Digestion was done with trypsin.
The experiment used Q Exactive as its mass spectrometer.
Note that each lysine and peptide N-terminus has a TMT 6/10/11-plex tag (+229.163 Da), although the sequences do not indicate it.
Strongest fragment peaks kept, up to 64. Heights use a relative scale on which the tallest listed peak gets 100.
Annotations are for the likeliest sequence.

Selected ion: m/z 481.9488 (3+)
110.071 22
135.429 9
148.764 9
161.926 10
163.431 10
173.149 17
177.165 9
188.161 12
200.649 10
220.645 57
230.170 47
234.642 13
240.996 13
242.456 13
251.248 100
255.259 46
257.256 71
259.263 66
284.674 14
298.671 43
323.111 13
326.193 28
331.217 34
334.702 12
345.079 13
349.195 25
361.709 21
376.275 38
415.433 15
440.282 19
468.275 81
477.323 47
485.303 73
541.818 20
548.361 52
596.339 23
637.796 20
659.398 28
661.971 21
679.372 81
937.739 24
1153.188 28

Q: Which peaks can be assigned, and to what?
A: 376.275 -> y1, 477.323 -> y2, 548.361 -> y3, 326.193 -> y7^3, 331.217 -> b1, 468.275 -> b2, 234.642 -> b2^2, 596.339 -> b3, 298.671 -> b3^2, 349.195 -> b4^2, 659.398 -> y4-17, 679.372 -> b4-18, 440.282 -> a2, 110.071 -> imm H, 230.170 -> cleaved tag

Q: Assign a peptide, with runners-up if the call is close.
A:
#1 THQTAQATK [99%]